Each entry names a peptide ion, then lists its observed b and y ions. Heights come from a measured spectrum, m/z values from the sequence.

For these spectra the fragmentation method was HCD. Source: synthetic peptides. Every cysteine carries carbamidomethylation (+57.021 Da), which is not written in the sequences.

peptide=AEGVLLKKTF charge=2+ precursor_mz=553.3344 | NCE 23
166.086 10% y1
201.087 27% b2
258.108 19% b3
267.134 30% y2
357.177 30% b4
375.250 5% y6^2+
395.229 18% y3
424.784 6% y7^2+
453.295 100% y8^2+
470.261 22% b5
470.795 65% b9^2+
517.816 16% y9^2+
523.324 21% y4
583.345 12% b6
636.408 32% y5
711.440 4% b7
749.492 72% y6
839.535 43% b8
848.560 4% y7
905.582 35% y8
940.583 7% b9

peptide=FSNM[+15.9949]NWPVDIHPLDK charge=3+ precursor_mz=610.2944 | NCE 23
147.113 12% y1
235.108 20% b2
262.140 3% y2
305.171 7% y5^2+
349.151 4% b3
361.713 26% y6^2+
375.224 1% y3
419.227 10% y7^2+
468.761 3% y8^2+
472.277 38% y4
496.186 9% b4
517.287 100% y9^2+
609.336 18% y5
667.349 12% y11^2+
679.303 7% b11^2+
722.420 11% y6
740.866 11% y12^2+
796.308 29% b6
797.888 26% y13^2+
837.446 45% y7
841.404 17% y14^2+
841.885 21% b14^2+
893.361 1% b7
936.515 15% y8
992.429 1% b8
1033.568 36% y9
1107.456 5% b9
1219.647 2% y10
1333.690 1% y11

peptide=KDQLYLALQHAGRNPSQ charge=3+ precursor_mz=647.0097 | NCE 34
147.076 100% y1
234.108 6% y2
244.129 17% b2
331.161 9% y3
372.188 7% b3
416.732 5% b7^2+
433.715 17% y8^2+
646.347 42% y12^2+
648.335 10% b5
658.327 36% y6
727.879 8% y13^2+
729.364 44% y7
784.421 7% y14^2+
804.934 6% b14^2+
832.456 17% b7
866.423 35% y8
905.963 10% y16^2+
994.481 11% y9
1178.603 6% y11

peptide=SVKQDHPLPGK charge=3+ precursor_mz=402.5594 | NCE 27
147.113 15% y1
187.108 19% b2
204.134 12% y2
256.166 35% y5^2+
301.187 100% y3
315.203 1% b3
324.695 6% y6^2+
348.177 15% b6^2+
382.208 2% y7^2+
396.704 6% b7^2+
414.271 7% y4
443.261 2% b4
446.238 7% y8^2+
453.246 12% b8^2+
501.772 11% b9^2+
510.285 65% y9^2+
511.324 28% y5
530.283 9% b10^2+
558.288 8% b5
559.819 2% y10^2+
648.383 3% y6
695.347 20% b6
763.410 4% y7
891.468 5% y8
905.484 5% b8

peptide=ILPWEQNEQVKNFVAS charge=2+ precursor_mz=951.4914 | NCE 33
106.050 6% y1
177.087 23% y2
227.175 82% b2
276.155 6% y3
324.228 22% b3
423.224 7% y4
665.362 100% y6
764.430 22% y7
838.407 48% y14^2+
892.489 14% y8
1010.494 11% b8
1021.531 14% y9
1135.574 15% y10
1138.553 12% b9
1263.633 17% y11
1392.675 33% y12
1578.755 11% y13
1675.807 20% y14

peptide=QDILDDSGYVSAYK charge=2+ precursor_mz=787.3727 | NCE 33
147.113 19% y1
244.093 100% b2
310.176 32% y2
357.177 66% b3
381.213 20% y3
468.245 63% y4
470.261 3% b4
567.314 22% y5
585.288 1% b5
700.315 2% b6
723.343 4% y13^2+
730.377 8% y6
787.398 31% y7
844.368 1% b8
874.430 28% y8
989.457 39% y9
1007.432 1% b9
1104.484 61% y10
1217.568 43% y11
1330.652 13% y12
1427.633 1% b13
1445.679 5% y13

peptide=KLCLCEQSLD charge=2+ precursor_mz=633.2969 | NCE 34
134.045 96% y1
242.186 24% b2
247.129 100% y2
334.161 9% y3
338.169 5% b5^2+
402.217 30% b3
402.691 13% b6^2+
466.720 7% b7^2+
510.236 28% b8^2+
515.301 54% b4
675.332 43% b5
804.374 50% b6
932.433 33% b7
1019.465 65% b8

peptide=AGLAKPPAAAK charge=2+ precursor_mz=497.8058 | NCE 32
129.066 2% b2
147.113 18% y1
218.150 13% y2
242.150 32% b3
277.668 2% y6^2+
289.187 6% y3
313.187 12% b4
318.197 2% b7^2+
341.716 4% y7^2+
353.716 2% b8^2+
360.224 2% y4
377.235 3% y8^2+
389.235 1% b9^2+
433.777 6% y9^2+
441.282 2% b5
457.277 8% y5
462.287 12% y10^2+
538.335 3% b6
554.330 100% y6
682.425 20% y7
706.425 8% b8
753.462 18% y8
777.462 14% b9
848.499 9% b10
866.546 3% y9
923.567 2% y10

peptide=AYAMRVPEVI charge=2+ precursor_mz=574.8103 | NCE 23
132.102 35% y1
231.170 31% y2
235.108 38% b2
306.145 15% b3
346.681 1% b6^2+
395.207 3% b7^2+
437.185 1% b4
457.266 36% y4
457.760 4% y8^2+
459.729 30% b8^2+
509.263 63% b9^2+
539.292 5% y9^2+
556.334 6% y5
593.286 10% b5
692.355 52% b6
712.435 9% y6
789.408 1% b7
843.476 21% y7
914.513 83% y8
918.450 100% b8
1017.519 70% b9
1077.576 2% y9

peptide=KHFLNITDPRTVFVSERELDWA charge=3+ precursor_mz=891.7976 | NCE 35
266.161 7% b2
276.134 2% y2
413.230 4% b3
526.314 3% b4
640.357 2% b5
753.441 2% b6
789.389 3% y6
804.412 1% y13^2+
852.939 100% y14^2+
969.515 10% b8
1005.464 2% y8
1074.540 1% y18^2+
1104.532 1% y9
1131.082 3% y19^2+
1204.616 4% y20^2+
1251.600 2% y10
1451.717 1% y12

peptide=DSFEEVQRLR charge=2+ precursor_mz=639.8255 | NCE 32
175.119 18% y1
203.066 4% b2
288.203 5% y2
336.219 10% y5^2+
350.135 3% b3
400.741 15% y6^2+
444.304 1% y3
465.262 3% y7^2+
479.177 4% b4
496.228 1% b8^2+
538.796 6% y8^2+
572.363 2% y4
582.312 100% y9^2+
608.220 4% b5
671.431 3% y5
707.288 1% b6
800.474 2% y6
835.347 1% b7
929.516 2% y7
991.448 6% b8
1104.532 5% b9

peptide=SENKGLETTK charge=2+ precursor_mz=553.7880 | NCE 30
147.113 41% y1
217.082 51% b2
248.160 19% y2
331.125 4% b3
349.208 25% y3
388.729 6% y7^2+
445.751 78% y8^2+
459.220 3% b4
478.251 13% y4
510.272 8% y9^2+
591.335 11% y5
629.325 8% b6
648.356 100% y6
758.368 15% b7
776.451 27% y7
859.416 7% b8
890.494 46% y8
960.463 6% b9